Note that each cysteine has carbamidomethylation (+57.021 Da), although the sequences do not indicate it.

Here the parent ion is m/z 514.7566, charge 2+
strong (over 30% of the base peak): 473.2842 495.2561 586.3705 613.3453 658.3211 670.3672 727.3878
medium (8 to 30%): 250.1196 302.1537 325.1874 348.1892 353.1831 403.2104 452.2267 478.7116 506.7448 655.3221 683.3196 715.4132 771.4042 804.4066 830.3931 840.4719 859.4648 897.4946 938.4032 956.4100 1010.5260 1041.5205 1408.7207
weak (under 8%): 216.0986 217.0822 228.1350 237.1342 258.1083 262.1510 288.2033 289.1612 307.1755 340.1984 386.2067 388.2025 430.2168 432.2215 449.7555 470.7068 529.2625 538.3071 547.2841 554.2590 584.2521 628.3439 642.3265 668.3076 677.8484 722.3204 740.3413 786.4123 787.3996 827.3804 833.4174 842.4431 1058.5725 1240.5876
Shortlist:
  EGALYFSNK - 99%
Elemental formula: C47H69N11O15; Theoretical neutral mass: 1027.4975 Da; Explained intensity: 20%; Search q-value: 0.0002; Taxon: Enterobacter cloacae; Precursor neutral mass: 1027.499 Da; Order not shown by the fragments: E1-G2, S7-K9
Annotation: 258.1083 = b3; 348.1892 = y3; 353.1831 = b4-H2O; 386.2067 = y6^2; 495.2561 = y4; 658.3211 = y5; 771.4042 = y6; 842.4431 = y7

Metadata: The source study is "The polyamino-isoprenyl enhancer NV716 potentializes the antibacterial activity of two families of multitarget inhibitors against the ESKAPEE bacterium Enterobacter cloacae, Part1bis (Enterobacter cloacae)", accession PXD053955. Species: Enterobacter cloacae. enzyme=trypsin. Acquisition was done on Q Exactive Plus. Note that fragments of known charge are reported as if singly charged.